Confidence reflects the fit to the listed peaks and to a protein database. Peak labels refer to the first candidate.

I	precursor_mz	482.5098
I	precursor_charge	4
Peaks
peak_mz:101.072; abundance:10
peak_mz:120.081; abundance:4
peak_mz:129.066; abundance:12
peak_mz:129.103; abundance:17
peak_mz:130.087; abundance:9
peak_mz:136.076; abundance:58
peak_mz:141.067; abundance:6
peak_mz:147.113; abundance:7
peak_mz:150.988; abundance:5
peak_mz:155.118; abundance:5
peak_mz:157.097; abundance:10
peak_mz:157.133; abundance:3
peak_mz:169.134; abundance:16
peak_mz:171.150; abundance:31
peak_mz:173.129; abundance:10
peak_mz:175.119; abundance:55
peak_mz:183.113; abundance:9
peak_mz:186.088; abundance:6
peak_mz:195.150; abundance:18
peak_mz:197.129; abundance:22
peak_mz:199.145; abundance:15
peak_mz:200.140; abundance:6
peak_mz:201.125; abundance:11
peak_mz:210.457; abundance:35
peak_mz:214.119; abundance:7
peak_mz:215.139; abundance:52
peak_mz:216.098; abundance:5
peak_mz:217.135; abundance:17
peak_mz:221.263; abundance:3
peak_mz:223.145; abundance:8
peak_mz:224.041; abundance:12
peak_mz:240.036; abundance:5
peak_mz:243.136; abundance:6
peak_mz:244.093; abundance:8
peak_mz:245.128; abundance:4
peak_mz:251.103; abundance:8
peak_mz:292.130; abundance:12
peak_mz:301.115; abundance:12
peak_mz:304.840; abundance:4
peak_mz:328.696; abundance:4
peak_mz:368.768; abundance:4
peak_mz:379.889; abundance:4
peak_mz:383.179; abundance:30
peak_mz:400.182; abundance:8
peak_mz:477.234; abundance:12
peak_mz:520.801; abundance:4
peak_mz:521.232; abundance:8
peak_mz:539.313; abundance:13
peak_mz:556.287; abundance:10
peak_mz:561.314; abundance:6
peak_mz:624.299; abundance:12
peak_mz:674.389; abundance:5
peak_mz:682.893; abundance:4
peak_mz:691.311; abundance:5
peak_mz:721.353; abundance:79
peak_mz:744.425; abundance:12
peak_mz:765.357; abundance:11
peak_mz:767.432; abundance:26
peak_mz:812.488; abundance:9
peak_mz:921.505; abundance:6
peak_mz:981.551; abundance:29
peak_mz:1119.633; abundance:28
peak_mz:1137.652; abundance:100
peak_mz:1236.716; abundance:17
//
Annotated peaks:
175.119	y1 +R
812.488	y6
520.801	y8++ +VE
1137.652	y9 +P
379.889	y9+++
1236.716	y10 +V
682.893	y11++ +Q
157.097	b2 +VG
214.119	b3 +G
400.182	b5 +AN[Deamidated]
691.311	b7 +YQ
1119.633	y9-H2O
129.103	a2
186.088	internal-GGA
244.093	internal-GAN[Deamidated]
301.115	internal-GGAN[Deamidated]
101.072	Q immonium
136.076	Y immonium
Interpretation: VGGAN[Deamidated]YQVPVEVRPERR
Est. probability: 95%
Modifications: deamidation on N5 | Formula: C83H135N27O26 | Calculated monoisotopic mass: 1926.0072 Da | Error: +1.5 ppm | Matched intensity: 37% | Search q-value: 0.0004 | From protein: Small ribosomal subunit protein uS7 (rpsG, P21469) | Position in protein: 80-96 | Taxon: Bacillus subtilis | Precursor neutral mass: 1926.010 Da | Order not fixed by the main ion series: V1-G2, A4-N5, V10-E11, V12-R16

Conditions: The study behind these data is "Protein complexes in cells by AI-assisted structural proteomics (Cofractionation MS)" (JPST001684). The specimen is from Bacillus subtilis subsp. subtilis str. 168. Experimental condition: strain: 168. Digest: trypsin. The instrument used was Q Exactive.